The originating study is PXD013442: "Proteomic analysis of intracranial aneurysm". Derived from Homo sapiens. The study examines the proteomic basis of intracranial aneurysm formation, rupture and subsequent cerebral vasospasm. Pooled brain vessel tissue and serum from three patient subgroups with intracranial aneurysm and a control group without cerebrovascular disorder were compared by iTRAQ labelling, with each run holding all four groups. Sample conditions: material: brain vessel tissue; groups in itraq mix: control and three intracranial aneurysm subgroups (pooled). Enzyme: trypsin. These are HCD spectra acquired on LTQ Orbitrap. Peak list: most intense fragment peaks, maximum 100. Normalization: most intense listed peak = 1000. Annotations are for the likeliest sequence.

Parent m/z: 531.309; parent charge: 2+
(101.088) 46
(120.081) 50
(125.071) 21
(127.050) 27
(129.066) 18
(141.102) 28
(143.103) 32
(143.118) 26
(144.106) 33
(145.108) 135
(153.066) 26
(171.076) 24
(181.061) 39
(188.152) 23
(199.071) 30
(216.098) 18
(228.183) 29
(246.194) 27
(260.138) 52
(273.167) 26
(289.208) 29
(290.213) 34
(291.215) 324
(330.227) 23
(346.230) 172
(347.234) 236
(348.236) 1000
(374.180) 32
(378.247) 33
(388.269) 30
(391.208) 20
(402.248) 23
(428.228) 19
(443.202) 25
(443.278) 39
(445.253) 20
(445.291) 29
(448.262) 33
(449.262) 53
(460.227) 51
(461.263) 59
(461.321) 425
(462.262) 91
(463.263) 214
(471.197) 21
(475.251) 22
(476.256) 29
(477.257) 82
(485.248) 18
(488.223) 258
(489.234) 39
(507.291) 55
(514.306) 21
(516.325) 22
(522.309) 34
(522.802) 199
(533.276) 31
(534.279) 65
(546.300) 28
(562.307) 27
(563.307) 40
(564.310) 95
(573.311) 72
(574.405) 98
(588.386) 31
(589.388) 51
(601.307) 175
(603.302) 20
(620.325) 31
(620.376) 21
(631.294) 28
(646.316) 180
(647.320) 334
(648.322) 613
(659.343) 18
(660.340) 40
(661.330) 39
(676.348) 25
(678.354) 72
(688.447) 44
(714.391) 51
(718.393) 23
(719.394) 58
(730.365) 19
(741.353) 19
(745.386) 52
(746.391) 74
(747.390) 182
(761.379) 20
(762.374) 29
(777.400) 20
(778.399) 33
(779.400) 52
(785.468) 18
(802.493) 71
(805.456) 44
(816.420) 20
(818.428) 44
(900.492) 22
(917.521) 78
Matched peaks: y1 at 291.215, y2 at 348.236, y3 at 461.321, y4 at 574.405, y5 at 688.447, y6 at 802.493, b1 at 260.138, b2 at 374.180, b3 at 488.223, b4 at 601.307, b5 at 714.391, y2-H2O at 330.227, y6-NH3 at 785.468, b3-NH3 at 471.197, a3 at 460.227, a4 at 573.311, prec-H2O^2+ at 522.309, prec-NH3^2+ at 522.802, cleaved tag at 145.108
ID: [+144.1021]-DNNLLGK[+144.1021] 99%
Modified residues: an iTRAQ 4-plex tag on the N-terminus and an iTRAQ 4-plex tag on K7 | Calculated mass: 1060.6120 Da | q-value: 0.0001 | Observed mass: 1060.603 Da | Order not shown by the fragments: none